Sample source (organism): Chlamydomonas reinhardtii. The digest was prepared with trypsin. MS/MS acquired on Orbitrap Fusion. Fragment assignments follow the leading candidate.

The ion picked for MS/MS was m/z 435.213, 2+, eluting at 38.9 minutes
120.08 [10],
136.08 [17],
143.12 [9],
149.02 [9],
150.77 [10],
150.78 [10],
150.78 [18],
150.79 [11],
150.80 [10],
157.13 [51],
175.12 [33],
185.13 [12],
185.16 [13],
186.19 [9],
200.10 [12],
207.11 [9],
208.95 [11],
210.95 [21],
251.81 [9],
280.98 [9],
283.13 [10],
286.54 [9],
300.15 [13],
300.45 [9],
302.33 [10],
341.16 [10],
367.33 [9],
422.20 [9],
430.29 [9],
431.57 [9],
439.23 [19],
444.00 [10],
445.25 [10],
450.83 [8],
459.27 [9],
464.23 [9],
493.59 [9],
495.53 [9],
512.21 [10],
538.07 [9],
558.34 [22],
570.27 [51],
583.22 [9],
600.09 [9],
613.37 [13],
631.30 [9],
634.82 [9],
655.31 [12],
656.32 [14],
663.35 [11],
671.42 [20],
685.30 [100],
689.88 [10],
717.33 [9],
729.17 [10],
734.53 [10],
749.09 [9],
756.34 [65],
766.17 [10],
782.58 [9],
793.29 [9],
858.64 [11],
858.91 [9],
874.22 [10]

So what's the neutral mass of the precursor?
Applying (m/z − 1.00728) × 2 yields 868.411 Da.

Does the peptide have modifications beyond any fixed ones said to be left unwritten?
Modifications to report: none.

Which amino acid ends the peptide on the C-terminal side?
The residue is arginine (R).

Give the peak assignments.
175.12 [y1 +R], 439.23 [y3 +YT], 570.27 [y4 +M], 685.30 [y5 +D], 756.34 [y6 +A], 185.13 [b2 +LA], 300.15 [b3 +D], 422.20 [y3-17], 157.13 [a2], 136.08 [imm(Y)]

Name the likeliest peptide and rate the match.
1) LADMYTR	99%

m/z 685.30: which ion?
The annotation at m/z 685.30 is y5, which stands for the last 5 residues (DMYTR), charge 1+.

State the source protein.
Isovaleryl-CoA dehydrogenase, mitochondrial (CHLRE_06g296400v5, A8IPE0), residues 324 to 330.

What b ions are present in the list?
b2 and b3.

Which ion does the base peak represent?
m/z 685.30 = y5; the last 5 residues (DMYTR), charge 1+.